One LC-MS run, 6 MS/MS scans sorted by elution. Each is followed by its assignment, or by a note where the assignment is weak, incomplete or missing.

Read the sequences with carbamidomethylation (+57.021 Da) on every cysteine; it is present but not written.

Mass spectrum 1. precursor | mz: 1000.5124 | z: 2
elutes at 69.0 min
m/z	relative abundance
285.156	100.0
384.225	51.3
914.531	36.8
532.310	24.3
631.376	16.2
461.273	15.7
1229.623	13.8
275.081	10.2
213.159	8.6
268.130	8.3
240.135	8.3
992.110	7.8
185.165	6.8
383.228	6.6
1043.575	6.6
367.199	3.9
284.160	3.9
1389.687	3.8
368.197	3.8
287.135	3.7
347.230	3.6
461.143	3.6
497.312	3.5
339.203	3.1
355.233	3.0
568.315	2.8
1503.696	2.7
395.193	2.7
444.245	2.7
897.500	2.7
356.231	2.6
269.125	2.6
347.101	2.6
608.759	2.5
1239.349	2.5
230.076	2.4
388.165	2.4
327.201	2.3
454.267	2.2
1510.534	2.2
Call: (carb)-QIVLNCGEEPSVVANTVK 0.90
Labelled peaks: 185.165: internal-IV-CO, 213.159: internal-IV, 268.130: b2-NH3, 269.125: internal-ANT-H2O, 275.081: internal-NC, 284.160: internal-PSV, 285.156: b2, 287.135: internal-ANT, 327.201: internal-VLN, 347.101: internal-CGE, 347.230: y3, 356.231: a3, 367.199: b3-NH3, 383.228: internal-PSVV, 384.225: b3, 388.165: internal-LNC, 444.245: y4-NH3, 454.267: internal-PSVVA, 461.143: internal-NCGE, 461.273: y4, 497.312: b4, 532.310: y5, 631.376: y6, 897.500: y9-NH3, 914.531: y9, 1043.575: y10

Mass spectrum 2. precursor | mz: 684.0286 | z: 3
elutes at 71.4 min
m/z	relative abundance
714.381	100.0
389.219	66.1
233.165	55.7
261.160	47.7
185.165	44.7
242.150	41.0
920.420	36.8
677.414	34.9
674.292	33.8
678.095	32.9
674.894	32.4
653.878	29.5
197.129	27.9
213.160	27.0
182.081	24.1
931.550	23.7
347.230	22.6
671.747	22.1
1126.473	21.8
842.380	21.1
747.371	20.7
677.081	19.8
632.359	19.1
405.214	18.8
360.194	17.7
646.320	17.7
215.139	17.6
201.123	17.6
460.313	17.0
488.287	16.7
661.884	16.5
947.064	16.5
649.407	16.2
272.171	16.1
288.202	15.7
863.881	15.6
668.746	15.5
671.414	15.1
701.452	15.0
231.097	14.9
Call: LTCQGNPAYLTEIQISIK via the M+1 peak 0.90
Labelled peaks: 197.129: b2-H2O, 215.139: b2, 347.230: y3, 460.313: y4, 674.292: b6, 701.452: y6, 842.380: b8, 931.550: y8

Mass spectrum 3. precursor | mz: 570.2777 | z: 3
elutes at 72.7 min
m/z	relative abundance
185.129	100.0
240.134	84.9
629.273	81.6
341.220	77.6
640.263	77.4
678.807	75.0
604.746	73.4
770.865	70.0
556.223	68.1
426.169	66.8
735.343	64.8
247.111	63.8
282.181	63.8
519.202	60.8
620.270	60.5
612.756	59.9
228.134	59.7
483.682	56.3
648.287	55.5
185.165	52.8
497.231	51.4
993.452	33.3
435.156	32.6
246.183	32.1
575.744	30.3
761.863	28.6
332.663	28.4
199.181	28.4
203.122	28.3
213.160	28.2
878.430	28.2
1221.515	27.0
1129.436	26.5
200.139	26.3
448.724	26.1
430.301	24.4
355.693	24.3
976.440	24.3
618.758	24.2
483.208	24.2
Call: APAIVMDDADLELAVK plus a calcium ion in place of two protons (+37.947 Da), site not determined 0.40
Labelled peaks: 240.134: b3, 246.183: y2, 282.181: internal-PAI, 430.301: y4, 448.724: y8 2+, 497.231: y9-H2O 2+, 620.270: y11-H2O 2+, 629.273: y11 2+, 678.807: y12 2+, 735.343: y13 2+, 761.863: y14-H2O 2+, 770.865: y14 2+, 878.430: y8-H2O, 993.452: y9-H2O

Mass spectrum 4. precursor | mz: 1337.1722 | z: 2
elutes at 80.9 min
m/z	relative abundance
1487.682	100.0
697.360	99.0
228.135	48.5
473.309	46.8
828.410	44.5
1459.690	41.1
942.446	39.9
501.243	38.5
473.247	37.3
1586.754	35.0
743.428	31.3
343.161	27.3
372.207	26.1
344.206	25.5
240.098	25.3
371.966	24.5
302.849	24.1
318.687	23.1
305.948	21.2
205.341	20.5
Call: TNREPVMNLSESEVQEQLDNLVK via the M+1 peak 0.90
Labelled peaks: 228.135: internal-NL, 343.161: internal-LDN, 344.206: a3, 473.247: a4, 473.309: y4, 501.243: b4, 697.360: b6, 828.410: b7, 942.446: b8, 1459.690: a13, 1487.682: b13, 1586.754: b14

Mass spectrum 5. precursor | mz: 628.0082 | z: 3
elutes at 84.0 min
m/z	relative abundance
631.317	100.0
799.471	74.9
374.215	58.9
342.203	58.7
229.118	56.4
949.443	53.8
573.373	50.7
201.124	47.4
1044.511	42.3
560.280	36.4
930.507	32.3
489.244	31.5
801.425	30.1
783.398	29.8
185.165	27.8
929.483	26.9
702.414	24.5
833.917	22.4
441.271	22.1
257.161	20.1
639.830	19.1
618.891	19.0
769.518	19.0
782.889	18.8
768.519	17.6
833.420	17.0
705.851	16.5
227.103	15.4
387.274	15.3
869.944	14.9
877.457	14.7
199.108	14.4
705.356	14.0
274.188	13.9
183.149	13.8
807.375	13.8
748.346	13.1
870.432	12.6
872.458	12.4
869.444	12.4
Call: DLIVIGGGIN(deam)GAGIAADAAGR 0.98
Labelled peaks: 201.124: a2, 229.118: b2, 342.203: b3, 374.215: y4, 441.271: b4, 489.244: y5, 560.280: y6, 631.317: y7, 801.425: y9, 872.458: y10, 929.483: y11, 1044.511: y12

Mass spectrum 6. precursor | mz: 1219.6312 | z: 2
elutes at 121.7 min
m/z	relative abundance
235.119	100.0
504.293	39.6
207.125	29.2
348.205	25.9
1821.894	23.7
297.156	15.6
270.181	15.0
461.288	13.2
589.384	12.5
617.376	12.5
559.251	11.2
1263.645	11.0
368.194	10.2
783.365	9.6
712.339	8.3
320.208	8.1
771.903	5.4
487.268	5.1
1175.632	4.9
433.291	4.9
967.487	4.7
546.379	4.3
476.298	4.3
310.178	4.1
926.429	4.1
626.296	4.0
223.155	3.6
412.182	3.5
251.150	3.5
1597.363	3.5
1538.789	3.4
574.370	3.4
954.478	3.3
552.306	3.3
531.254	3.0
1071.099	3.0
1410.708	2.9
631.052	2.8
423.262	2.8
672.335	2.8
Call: (carb)-LLPHIPADQFPAQALACELYK 0.85
Labelled peaks: 270.181: b2, 297.156: internal-PAQ, 310.178: y2, 348.205: internal-LPH, 368.194: internal-PAQA, 412.182: internal-PADQ, 423.262: y3, 461.288: internal-LPHI, 476.298: a4, 504.293: b4, 552.306: y4, 559.251: internal-PADQF, 589.384: a5, 617.376: b5, 712.339: y5, 771.903: b14 2+, 783.365: y6, 967.487: y8, 1175.632: b10, 1263.645: y11, 1410.708: y12, 1538.789: y13, 1821.894: y16

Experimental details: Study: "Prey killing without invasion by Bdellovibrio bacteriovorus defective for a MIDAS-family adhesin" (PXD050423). Proteomics of empty E. coli prey bdelloplasts left after predation by a Bdellovibrio bacteriovorus mutant lacking the MIDAS adhesin gene bd0875. The aim was to show that predator proteins secreted during failed invasion remain in the dead prey. A single enriched sample was analysed. For digestion, trypsin was used. Instrument and fragmentation method: Q Exactive, HCD.